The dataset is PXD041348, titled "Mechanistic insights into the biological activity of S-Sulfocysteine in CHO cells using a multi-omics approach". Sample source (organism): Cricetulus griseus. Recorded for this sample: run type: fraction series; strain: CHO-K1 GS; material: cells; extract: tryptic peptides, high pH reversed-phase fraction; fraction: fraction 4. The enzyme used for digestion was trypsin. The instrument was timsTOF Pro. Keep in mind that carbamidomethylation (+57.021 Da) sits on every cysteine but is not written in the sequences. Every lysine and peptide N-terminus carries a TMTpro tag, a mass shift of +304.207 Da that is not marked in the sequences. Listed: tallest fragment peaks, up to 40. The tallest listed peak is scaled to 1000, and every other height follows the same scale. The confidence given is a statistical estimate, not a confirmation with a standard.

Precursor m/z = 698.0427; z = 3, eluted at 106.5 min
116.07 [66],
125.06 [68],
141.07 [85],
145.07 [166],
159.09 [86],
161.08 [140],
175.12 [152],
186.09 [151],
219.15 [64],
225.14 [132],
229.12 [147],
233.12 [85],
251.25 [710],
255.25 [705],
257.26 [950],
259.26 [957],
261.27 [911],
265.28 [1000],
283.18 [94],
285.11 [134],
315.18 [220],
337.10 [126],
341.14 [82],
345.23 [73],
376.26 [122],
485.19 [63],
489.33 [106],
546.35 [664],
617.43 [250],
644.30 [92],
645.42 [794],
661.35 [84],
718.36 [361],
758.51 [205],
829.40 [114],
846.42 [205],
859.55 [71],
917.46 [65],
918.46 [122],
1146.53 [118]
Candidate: AIGVLTSGGDAQGMNAAVR
Assignment confidence: 99%
Formula: C81[13C]7H151N25[15N]2O29S | Mass error: -0.2 ppm | Bonds covered: 13 of 18 | Order not fixed by the main ion series: G8-D10, M14-A16, A17-V18
Fragment ions:
175.12 y1+
345.23 y3+
376.26 b1+
489.33 b2+
546.35 b3+
617.43 a4+
645.42 b4+
661.35 y6+
718.36 y7+
758.51 b5+
829.40 y8-NH3+
846.42 y8+
859.55 b6+
917.46 y9+
1146.53 y12+